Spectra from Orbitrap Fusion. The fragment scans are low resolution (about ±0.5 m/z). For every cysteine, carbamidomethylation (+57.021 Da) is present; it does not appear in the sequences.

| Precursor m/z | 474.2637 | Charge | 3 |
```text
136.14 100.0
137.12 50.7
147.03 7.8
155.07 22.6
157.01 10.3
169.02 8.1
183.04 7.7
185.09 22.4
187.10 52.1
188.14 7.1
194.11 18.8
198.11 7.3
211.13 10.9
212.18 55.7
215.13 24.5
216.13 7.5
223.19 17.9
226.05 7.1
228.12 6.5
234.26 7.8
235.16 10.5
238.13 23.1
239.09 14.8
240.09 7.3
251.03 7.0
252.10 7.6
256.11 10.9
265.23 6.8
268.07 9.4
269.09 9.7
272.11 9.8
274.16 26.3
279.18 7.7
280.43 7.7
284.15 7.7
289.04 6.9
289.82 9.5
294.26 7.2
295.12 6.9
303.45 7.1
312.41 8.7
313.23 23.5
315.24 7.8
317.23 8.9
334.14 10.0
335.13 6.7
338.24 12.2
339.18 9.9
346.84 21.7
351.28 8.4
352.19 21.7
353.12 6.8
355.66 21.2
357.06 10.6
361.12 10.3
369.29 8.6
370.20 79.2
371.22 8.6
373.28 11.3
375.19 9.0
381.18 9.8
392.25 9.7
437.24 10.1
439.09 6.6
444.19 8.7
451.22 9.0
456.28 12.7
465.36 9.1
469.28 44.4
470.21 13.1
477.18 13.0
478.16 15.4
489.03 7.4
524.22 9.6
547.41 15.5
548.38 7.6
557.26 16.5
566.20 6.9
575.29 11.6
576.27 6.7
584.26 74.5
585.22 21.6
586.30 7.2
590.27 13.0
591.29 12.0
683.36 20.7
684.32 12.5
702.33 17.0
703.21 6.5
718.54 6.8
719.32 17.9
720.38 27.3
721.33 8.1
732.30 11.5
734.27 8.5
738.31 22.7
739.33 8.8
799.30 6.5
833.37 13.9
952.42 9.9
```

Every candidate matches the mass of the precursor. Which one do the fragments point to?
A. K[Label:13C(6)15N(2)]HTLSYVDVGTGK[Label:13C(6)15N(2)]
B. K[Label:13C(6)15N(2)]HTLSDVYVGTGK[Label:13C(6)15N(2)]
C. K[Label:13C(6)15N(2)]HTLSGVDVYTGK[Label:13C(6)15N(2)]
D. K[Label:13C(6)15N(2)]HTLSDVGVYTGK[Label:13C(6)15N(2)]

A, which is K[Label:13C(6)15N(2)]HTLSYVDVGTGK[Label:13C(6)15N(2)]. Matched b and y ions: 19 for A, 15 for B, 11 for C and 11 for D.

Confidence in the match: 0.99
Annotated peaks: 136.14 imm Y | 155.07 y1 | 194.11 y2-H2O | 212.18 y2 | 256.11 b2-H2O | 274.16 b2 | 313.23 y3 | 352.19 y4-H2O | 370.20 y4 | 371.22 y4 M+1 | 375.19 b3 | 451.22 y5-H2O | 469.28 y5 | 470.21 y5 M+1 | 524.22 y10²⁺ | 575.29 b5 | 584.26 y6 | 585.22 y6 M+1 | 683.36 y7 | 720.38 b6-H2O | 721.33 b6-H2O M+1 | 738.31 b6 | 739.33 b6 M+1 | 952.42 b8